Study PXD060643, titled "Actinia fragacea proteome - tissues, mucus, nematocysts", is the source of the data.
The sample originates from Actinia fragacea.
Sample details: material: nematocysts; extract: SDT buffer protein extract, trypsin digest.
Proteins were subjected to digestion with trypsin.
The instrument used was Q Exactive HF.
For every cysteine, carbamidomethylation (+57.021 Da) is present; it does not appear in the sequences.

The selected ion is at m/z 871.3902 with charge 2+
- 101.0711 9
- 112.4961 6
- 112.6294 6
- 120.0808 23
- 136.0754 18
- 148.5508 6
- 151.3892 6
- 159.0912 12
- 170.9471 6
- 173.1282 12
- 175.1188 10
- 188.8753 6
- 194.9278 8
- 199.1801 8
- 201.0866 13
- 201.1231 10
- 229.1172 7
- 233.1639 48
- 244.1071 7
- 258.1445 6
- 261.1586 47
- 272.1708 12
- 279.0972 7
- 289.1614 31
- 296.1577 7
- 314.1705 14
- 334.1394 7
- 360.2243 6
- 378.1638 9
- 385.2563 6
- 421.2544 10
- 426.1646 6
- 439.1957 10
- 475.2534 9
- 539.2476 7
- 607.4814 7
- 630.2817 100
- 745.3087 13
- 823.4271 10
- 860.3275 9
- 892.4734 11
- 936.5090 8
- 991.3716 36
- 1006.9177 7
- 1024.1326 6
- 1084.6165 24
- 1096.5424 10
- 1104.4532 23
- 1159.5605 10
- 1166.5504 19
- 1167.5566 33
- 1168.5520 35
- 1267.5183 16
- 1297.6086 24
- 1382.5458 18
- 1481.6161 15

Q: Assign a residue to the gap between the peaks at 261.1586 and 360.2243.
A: The peaks are 99.0657 apart, matching valine (V) with residue mass 99.0684.

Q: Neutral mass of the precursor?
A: The value is 1740.766 Da, the product of (m/z − 1.00728) and 2.

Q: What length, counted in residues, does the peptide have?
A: Length: 14 residues.

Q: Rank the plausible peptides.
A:
1. FIVDYLMDDPEDNR | confident, 99%

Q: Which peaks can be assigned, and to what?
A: 120.08 -> immonium F, 136.08 -> immonium Y, 175.12 -> y1, 233.16 -> a2, 261.16 -> b2, 279.10 -> internal-DY, 289.16 -> y2, 360.22 -> b3, 378.16 -> internal-VDY, 475.25 -> b4, 630.28 -> y5, 745.31 -> y6, 860.33 -> y7, 991.37 -> y8, 1104.45 -> y9, 1267.52 -> y10, 1382.55 -> y11, 1481.62 -> y12

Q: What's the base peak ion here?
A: The ion y5 accounts for m/z 630.2817: the last 5 residues (PEDNR), charge 1+.

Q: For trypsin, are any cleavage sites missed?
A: None.